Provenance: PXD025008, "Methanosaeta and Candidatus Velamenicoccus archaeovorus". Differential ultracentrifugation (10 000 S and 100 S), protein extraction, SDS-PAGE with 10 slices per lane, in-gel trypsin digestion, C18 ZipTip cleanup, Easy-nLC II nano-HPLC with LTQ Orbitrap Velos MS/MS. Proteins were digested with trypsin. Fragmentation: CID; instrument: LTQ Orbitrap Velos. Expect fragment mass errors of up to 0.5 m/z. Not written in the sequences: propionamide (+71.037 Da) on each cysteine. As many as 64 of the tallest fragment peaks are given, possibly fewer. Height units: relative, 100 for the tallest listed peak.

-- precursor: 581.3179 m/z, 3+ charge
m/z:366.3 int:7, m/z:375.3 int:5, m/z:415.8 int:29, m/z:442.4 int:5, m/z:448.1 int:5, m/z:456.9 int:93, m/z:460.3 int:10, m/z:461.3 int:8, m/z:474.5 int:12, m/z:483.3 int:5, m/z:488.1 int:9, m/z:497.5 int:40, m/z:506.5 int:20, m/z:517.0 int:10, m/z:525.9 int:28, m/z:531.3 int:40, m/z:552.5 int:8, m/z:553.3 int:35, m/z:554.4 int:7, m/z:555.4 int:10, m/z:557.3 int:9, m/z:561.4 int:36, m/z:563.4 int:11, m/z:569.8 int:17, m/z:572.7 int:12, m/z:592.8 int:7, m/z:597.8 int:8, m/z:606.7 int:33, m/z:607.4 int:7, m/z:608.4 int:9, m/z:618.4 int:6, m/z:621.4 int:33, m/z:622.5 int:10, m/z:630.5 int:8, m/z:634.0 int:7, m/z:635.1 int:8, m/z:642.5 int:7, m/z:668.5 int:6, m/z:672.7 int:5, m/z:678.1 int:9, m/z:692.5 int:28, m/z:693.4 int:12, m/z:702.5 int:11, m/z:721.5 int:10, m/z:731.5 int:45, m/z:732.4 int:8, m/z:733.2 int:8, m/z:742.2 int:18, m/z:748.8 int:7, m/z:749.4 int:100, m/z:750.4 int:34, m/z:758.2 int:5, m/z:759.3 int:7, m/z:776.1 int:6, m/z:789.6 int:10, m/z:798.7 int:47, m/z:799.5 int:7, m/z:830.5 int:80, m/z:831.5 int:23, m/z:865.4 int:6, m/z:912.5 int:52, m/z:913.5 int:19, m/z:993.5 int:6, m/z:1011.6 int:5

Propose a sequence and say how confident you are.
KSTAETIVYGAFDVIK (99%)

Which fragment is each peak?
375.3 y7^2, 415.8 b8^2, 456.9 y8^2, 474.5 y4, 497.5 b9^2, 506.5 y9^2, 517.0 b10-H2O^2, 525.9 b10^2, 561.4 b11^2, 618.4 b6, 621.4 y5, 622.5 y5 iso1, 635.1 b12^2, 678.1 y12^2, 692.5 y6, 693.4 y6 iso1, 731.5 b7, 733.2 b14-H2O^2, 742.2 b14^2, 749.4 y7, 750.4 y7 iso1, 789.6 b15-H2O^2, 798.7 b15^2, 830.5 b8, 831.5 b8 iso1, 912.5 y8, 913.5 y8 iso1, 1011.6 y9